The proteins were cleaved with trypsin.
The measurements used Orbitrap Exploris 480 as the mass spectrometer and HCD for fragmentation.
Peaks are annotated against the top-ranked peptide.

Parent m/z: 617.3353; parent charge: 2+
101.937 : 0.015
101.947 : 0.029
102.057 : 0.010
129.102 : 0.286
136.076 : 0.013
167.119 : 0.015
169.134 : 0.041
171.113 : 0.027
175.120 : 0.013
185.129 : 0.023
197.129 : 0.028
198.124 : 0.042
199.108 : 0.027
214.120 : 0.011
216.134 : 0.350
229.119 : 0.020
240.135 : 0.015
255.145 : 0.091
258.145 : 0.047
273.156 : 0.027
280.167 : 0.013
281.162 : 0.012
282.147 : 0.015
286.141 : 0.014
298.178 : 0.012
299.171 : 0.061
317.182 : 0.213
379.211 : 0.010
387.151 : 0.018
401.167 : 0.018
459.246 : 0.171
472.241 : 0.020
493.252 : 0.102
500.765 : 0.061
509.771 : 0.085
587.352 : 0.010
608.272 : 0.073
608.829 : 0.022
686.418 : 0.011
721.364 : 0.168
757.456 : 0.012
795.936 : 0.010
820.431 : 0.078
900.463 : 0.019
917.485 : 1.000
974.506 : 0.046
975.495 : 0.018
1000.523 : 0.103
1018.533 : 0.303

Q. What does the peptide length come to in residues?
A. Length: 11 residues.

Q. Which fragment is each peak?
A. y1 = 175.120, y3 = 379.211, y4 = 493.252, y6 = 721.364, y7 = 820.431, y8 = 917.485, y8++ = 459.246, y9 = 1018.533, y9++ = 509.771, b2 = 216.134, b3 = 317.182, y8-NH3 = 900.463, y9-H2O = 1000.523, y9-H2O++ = 500.765, b2-H2O = 198.124, b2-NH3 = 199.108, b3-H2O = 299.171, internal-PV-CO = 169.134, internal-PV = 197.129, internal-LD = 229.119, internal-TPV-H2O = 280.167, internal-TPV = 298.178

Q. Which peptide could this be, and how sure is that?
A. SKTPVLDNFGR [99%]

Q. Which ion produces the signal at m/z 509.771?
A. mz=509.771; ion=y9++; description=the last 9 residues (TPVLDNFGR), charge 2+